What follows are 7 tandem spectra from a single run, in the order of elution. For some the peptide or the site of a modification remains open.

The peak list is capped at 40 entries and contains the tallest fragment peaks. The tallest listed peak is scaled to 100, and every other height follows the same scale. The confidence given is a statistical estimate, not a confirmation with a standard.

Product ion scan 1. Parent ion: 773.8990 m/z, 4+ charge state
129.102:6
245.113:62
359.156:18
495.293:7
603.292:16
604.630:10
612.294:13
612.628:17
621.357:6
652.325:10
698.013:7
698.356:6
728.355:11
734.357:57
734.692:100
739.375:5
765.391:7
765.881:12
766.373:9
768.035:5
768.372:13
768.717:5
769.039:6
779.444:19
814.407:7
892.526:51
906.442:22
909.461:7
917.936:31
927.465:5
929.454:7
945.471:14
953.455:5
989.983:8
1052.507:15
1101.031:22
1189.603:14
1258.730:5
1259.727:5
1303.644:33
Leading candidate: KAGPLPSQIPPTAPGGEQC[Carbamidomethyl]PLYANVHHQK
Estimated probability: 60%
Close rivals: anything else (40%)
Observed mass: 3091.567 Da
Peaks accounted for: 129.102 is y1-H2O | 495.293 is b10++ | 612.294 is y16+++ | 612.628 is y16+++ isotope | 734.357 is y20+++ | 734.692 is y20+++ isotope | 779.444 is b8 | 892.526 is b9 | 917.936 is y16++ | 953.455 is y17++ | 1052.507 is y19++ | 1101.031 is y20++ | 1189.603 is y10-NH3

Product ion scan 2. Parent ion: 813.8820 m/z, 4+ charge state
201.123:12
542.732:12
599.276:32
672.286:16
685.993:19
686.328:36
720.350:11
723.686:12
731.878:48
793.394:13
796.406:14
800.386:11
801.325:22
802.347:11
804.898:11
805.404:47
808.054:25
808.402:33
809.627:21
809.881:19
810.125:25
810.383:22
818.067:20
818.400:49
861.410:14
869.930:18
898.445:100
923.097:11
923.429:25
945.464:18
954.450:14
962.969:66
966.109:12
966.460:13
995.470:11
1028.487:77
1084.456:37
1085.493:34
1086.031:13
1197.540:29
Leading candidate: EVEQGEEPWIMEGEFPC[Carbamidomethyl]QHSPEPAKAIK
Estimated probability: 90%
Modified residues: carbamidomethylation on C17; Bond coverage: 10 of 27; Observed mass: 3251.499 Da; Residues whose order the peaks leave open: E1-Q4, G5-E6, P8-W9, P16-K28
Peaks accounted for: 201.123 is a2 | 672.286 is b6 | 685.993 is y18+++ | 686.328 is y18+++ isotope | 723.686 is y19+++ | 731.878 is y13++ | 796.406 is y14-H2O++ | 801.325 is b7 | 805.404 is y14++ | 809.627 is precursor-NH3++++ | 809.881 is precursor-NH3++++ isotope | 810.125 is precursor-NH3++++ 2nd isotope | 810.383 is precursor-NH3++++ 3rd isotope | 818.067 is y21+++ | 818.400 is y21+++ isotope | 861.410 is y15-NH3++ | 869.930 is y15++ | 898.445 is y16++ | 923.097 is y24+++ | 923.429 is y24+++ isotope | 954.450 is y17-NH3++ | 962.969 is y17++ | 1028.487 is y18++ | 1084.456 is b9 | 1197.540 is b10

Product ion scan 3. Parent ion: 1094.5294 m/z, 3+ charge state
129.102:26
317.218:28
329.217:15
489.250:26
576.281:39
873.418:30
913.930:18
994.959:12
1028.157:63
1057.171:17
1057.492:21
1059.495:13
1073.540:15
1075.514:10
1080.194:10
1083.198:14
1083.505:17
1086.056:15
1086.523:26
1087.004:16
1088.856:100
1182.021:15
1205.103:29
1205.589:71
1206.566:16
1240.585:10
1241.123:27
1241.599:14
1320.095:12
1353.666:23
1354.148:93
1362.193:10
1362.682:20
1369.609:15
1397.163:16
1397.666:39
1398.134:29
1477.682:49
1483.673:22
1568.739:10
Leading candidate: LSKC[Carbamidomethyl]SPEAPAGSLFENHYEEDYLVIDGIK
Estimated probability: 90%
Modified residues: carbamidomethylation on C4; Bond coverage: 8 of 28; Observed mass: 3280.566 Da; Residues whose order the peaks leave open: L1-K3, P6-E7, P9-Y18, E20-D26, G27-K29
Peaks accounted for: 129.102 is y1-H2O | 317.218 is y3 | 329.217 is b3 | 489.250 is b4 | 576.281 is b5 | 873.418 is b8 | 994.959 is b18++ | 1059.495 is b19++ | 1083.505 is y18-H2O++ | 1088.856 is precursor-NH3+++ | 1205.103 is y21++ | 1240.585 is y22++ | 1353.666 is y24++ | 1397.163 is y25++ | 1397.666 is y25++ isotope

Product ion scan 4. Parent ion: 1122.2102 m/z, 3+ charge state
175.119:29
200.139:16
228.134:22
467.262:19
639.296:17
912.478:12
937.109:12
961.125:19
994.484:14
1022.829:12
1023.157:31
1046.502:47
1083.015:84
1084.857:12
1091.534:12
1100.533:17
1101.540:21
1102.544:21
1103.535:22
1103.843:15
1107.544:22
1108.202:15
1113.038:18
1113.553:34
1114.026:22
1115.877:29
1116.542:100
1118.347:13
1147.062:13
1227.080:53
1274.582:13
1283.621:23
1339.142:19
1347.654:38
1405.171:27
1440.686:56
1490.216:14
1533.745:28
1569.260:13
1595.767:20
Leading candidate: NLASVADQLC[Carbamidomethyl]KPNALSYLEERGEQWTTDR
Estimated probability: 90%
Modified residues: carbamidomethylation on C10; Bond coverage: 12 of 28; Observed mass: 3363.609 Da; Residues whose order the peaks leave open: N1-L2, P12-E19, E20-D28
Peaks accounted for: 175.119 is y1 | 200.139 is a2 | 228.134 is b2 | 467.262 is b5-H2O | 639.296 is y10++ | 912.478 is b9 | 1022.829 is y26+++ | 1023.157 is y26+++ isotope | 1046.502 is y27+++ | 1083.015 is y18++ | 1100.533 is b20-NH3++ | 1116.542 is precursor-NH3+++ | 1147.062 is y19++ | 1227.080 is y20++ | 1283.621 is y21++ | 1339.142 is y22-NH3++ | 1347.654 is y22++ | 1405.171 is y23++ | 1440.686 is y24++ | 1490.216 is y25++ | 1533.745 is y26++ | 1569.260 is y27++ | 1595.767 is b28++

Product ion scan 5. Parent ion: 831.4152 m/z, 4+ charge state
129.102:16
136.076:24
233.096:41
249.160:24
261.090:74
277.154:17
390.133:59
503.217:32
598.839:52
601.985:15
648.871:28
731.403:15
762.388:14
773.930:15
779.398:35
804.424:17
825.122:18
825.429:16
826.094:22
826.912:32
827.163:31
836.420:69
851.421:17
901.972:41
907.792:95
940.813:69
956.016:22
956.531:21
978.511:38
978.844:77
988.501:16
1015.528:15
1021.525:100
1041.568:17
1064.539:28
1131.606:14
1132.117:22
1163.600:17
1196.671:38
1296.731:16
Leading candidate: MEELVGLREGFSGDPVTLQELWGPC[Carbamidomethyl]PHIR
Estimated probability: 90%
Modified residues: carbamidomethylation on C25; Bond coverage: 8 of 28; Observed mass: 3321.632 Da; Residues whose order the peaks leave open: G6-D14, P15-W22, P24-R29
Peaks accounted for: 233.096 is a2 | 261.090 is b2 | 390.133 is b3 | 503.217 is b4 | 779.398 is y6 | 826.912 is precursor-H2O++++ | 827.163 is precursor-NH3++++ | 836.420 is y7 | 901.972 is y15++ | 907.792 is y24+++ | 940.813 is y25+++ | 978.511 is y26+++ | 978.844 is y26+++ isotope | 1021.525 is y27+++ | 1064.539 is y28+++

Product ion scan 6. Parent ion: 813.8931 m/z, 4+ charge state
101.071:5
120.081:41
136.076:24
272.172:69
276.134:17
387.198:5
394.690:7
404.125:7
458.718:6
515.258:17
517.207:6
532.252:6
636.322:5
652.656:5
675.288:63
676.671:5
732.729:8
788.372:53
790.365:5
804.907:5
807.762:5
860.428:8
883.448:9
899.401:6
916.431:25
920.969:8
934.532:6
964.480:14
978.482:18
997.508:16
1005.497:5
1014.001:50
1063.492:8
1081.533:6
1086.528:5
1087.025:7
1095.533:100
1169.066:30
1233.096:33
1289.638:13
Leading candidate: GATTQGLRSAEQAVYHGIDAYFQLC[Carbamidomethyl]QDPR
Estimated probability: 90%
Modified residues: carbamidomethylation on C25; Bond coverage: 11 of 28; Observed mass: 3251.543 Da; Residues whose order the peaks leave open: G1-A13, V14-I18, P28-R29
Peaks accounted for: 101.071 is a2 | 120.081 is immonium F | 136.076 is immonium Y | 272.172 is y2 | 276.134 is internal FQ | 387.198 is y3 | 394.690 is y6++ | 404.125 is internal C[Carbamidomethyl]QD | 458.718 is y7++ | 515.258 is y4 | 517.207 is internal LC[Carbamidomethyl]QD | 532.252 is y8++ | 636.322 is b13++ | 652.656 is b19+++ | 675.288 is y5 | 788.372 is y6 | 899.401 is y7-NH3 | 916.431 is y7 | 920.969 is b18++ | 978.482 is b19++ | 1005.497 is b20-NH3++ | 1014.001 is b20++ | 1063.492 is y8 | 1086.528 is b21-H2O++ | 1087.025 is b21-NH3++ | 1095.533 is b21++ | 1169.066 is b22++ | 1233.096 is b23++ | 1289.638 is b24++

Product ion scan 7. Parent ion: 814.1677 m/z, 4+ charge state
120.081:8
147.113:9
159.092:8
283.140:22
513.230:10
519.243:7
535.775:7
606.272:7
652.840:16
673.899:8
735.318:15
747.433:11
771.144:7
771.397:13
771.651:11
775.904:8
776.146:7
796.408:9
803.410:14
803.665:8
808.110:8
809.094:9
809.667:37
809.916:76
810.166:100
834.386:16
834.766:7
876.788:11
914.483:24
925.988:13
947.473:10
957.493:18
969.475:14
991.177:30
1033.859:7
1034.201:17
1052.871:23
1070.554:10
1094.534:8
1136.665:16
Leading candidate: PGQTEIQVNLRELETAAWFSHDEVATALK
Estimated probability: 90%
Modified residues: none; Bond coverage: 10 of 28; Observed mass: 3252.642 Da; Residues whose order the peaks leave open: Q7-A17, W18-F19, S20-H21, D22-L28
Peaks accounted for: 120.081 is immonium F | 147.113 is y1 | 159.092 is immonium W | 283.140 is b3 | 513.230 is b5 | 535.775 is y10++ | 803.410 is b21+++ | 809.667 is precursor-H2O++++ | 809.916 is precursor-NH3++++ | 810.166 is precursor-NH3++++ isotope | 876.788 is y23+++ | 914.483 is y24+++ | 925.988 is b17++ | 957.493 is y25+++ | 991.177 is y26+++ | 1033.859 is y27+++ | 1034.201 is y27+++ isotope | 1052.871 is y28+++ | 1070.554 is y10

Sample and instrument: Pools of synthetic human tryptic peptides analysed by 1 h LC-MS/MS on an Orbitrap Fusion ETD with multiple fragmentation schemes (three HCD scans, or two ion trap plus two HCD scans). The spectra were recorded with HCD fragmentation. The sample consists of synthetic peptides.